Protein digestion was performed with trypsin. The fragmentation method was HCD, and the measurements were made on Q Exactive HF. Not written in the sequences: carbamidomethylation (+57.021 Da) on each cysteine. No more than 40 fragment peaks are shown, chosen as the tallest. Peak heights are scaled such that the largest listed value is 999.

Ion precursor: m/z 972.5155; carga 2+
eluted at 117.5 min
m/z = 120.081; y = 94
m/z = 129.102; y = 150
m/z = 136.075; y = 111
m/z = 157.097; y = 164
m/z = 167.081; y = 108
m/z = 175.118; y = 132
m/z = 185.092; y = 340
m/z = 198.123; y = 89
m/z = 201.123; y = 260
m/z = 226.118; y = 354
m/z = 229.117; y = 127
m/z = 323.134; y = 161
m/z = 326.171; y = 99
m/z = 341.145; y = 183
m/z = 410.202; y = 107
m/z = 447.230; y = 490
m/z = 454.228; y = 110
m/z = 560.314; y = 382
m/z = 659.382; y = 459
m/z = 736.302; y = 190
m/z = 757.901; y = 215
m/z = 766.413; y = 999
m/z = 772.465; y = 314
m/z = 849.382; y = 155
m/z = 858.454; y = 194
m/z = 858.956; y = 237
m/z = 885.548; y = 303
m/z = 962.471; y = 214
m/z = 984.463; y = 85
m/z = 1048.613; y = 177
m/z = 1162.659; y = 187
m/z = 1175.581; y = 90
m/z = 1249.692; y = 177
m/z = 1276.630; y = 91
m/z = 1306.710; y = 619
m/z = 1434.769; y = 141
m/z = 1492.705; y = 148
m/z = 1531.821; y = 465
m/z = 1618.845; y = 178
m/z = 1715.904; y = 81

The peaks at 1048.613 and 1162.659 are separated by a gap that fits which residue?
Gap 114.046: asparagine (N), residue mass 114.043.

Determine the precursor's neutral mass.
(m/z − 1.00728) × 2 = 1943.016 Da.

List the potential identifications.
DLPSPQGSNYLIVLGSQR
Confidence: firm

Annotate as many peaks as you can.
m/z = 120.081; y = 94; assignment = ?
m/z = 129.102; y = 150; assignment = ?
m/z = 136.075; y = 111; assignment = imm Y
m/z = 157.097; y = 164; assignment = internal PS-CO
m/z = 167.081; y = 108; assignment = internal PS-H2O
m/z = 175.118; y = 132; assignment = y1
m/z = 185.092; y = 340; assignment = internal PS
m/z = 198.123; y = 89; assignment = internal PQ-CO
m/z = 201.123; y = 260; assignment = a2
m/z = 226.118; y = 354; assignment = internal PQ
m/z = 229.117; y = 127; assignment = b2
m/z = 323.134; y = 161; assignment = ?
m/z = 326.171; y = 99; assignment = b3
m/z = 341.145; y = 183; assignment = ?
m/z = 410.202; y = 107; assignment = internal PSPQ
m/z = 447.230; y = 490; assignment = y4
m/z = 454.228; y = 110; assignment = ?
m/z = 560.314; y = 382; assignment = y5
m/z = 659.382; y = 459; assignment = y6
m/z = 736.302; y = 190; assignment = ?
m/z = 757.901; y = 215; assignment = y14-NH3++
m/z = 766.413; y = 999; assignment = y14++
m/z = 772.465; y = 314; assignment = y7
m/z = 849.382; y = 155; assignment = ?
m/z = 858.454; y = 194; assignment = y16++
m/z = 858.956; y = 237; assignment = y16++ M+1
m/z = 885.548; y = 303; assignment = y8
m/z = 962.471; y = 214; assignment = ?
m/z = 984.463; y = 85; assignment = ?
m/z = 1048.613; y = 177; assignment = y9
m/z = 1162.659; y = 187; assignment = y10
m/z = 1175.581; y = 90; assignment = ?
m/z = 1249.692; y = 177; assignment = y11
m/z = 1276.630; y = 91; assignment = ?
m/z = 1306.710; y = 619; assignment = y12
m/z = 1434.769; y = 141; assignment = y13
m/z = 1492.705; y = 148; assignment = ?
m/z = 1531.821; y = 465; assignment = y14
m/z = 1618.845; y = 178; assignment = y15
m/z = 1715.904; y = 81; assignment = y16

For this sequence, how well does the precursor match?
Error +2.7 ppm vs. calculated m/z 972.5129.

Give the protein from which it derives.
Pyridoxal kinase (PDXK, O00764), residues 189 to 206.